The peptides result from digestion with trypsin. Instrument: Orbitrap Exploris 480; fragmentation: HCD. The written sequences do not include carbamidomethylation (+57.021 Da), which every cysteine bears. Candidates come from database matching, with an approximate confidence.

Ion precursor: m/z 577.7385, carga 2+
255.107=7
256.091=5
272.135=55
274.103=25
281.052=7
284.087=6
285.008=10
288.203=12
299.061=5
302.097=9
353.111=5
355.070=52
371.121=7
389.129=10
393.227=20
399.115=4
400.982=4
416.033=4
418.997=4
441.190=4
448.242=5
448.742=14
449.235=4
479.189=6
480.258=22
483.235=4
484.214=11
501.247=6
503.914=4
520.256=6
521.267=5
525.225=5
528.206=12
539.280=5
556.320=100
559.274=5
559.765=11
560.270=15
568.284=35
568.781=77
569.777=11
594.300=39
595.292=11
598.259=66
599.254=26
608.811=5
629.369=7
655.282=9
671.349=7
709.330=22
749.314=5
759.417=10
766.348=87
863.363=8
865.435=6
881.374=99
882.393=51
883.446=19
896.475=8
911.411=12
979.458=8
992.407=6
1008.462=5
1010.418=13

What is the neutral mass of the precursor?
M = (m/z − 1.00728) × 2 = 1153.462 Da.

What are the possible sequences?
SGEDGDNSFAR (99%)

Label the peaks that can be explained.
256.091 [b3-H2O] | 274.103 [b3] | 284.087 [int(GED-H2O)] | 302.097 [int(GED)] | 371.121 [b4-H2O] | 389.129 [b4] | 393.227 [y3] | 441.190 [y8²⁺] | 480.258 [y4] | 594.300 [y5] | 709.330 [y6] | 749.314 [y7-NH3] | 766.348 [y7] | 863.363 [y8-H2O] | 881.374 [y8] | 992.407 [y9-H2O] | 1010.418 [y9]

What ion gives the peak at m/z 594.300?
You are looking at y5 at m/z 594.300, which corresponds to the last 5 residues (NSFAR), charge 1+.

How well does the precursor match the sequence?
Expected m/z 577.7391; deviation -1.0 ppm.

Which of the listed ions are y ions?
y3, y4, y5, y6, y7, y8 and y9.